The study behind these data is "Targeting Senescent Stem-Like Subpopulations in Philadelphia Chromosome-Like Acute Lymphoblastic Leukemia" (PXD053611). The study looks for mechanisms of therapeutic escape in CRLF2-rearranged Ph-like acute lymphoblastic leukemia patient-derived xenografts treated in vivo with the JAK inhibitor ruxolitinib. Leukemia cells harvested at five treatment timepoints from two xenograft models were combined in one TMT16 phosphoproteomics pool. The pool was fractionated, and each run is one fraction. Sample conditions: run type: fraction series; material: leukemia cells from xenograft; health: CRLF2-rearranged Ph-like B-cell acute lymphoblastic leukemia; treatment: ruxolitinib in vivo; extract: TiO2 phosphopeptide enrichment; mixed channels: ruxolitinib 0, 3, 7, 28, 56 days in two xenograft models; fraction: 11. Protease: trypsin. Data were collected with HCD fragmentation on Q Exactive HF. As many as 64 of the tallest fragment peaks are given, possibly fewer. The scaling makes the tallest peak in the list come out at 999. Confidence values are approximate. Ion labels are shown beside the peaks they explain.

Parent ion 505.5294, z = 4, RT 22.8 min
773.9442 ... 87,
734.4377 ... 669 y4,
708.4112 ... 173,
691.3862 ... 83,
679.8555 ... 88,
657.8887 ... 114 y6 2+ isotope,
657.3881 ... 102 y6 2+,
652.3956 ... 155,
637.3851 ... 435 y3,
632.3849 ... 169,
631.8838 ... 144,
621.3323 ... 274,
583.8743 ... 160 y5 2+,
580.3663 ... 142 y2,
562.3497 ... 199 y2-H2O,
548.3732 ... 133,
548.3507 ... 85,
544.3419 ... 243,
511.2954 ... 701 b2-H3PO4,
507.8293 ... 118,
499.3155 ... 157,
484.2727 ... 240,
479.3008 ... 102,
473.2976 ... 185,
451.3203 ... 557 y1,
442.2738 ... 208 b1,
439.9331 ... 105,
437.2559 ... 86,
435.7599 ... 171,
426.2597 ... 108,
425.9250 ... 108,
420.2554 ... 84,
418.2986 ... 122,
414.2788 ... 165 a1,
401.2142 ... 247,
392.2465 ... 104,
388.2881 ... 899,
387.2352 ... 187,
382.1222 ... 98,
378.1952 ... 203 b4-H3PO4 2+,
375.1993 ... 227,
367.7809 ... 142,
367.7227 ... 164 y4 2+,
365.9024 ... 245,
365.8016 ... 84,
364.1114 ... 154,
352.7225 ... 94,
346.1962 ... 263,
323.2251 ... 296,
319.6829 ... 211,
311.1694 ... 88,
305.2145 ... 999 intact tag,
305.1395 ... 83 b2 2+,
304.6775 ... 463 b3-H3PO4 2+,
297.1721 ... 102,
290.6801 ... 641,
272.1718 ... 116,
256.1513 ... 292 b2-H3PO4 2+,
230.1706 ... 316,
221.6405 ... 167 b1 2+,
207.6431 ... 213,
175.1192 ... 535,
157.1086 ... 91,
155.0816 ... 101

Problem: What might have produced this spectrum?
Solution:
* (tmtpro)-HS(ph)PM(ox)K(tmtpro)PGEK(tmtpro), very high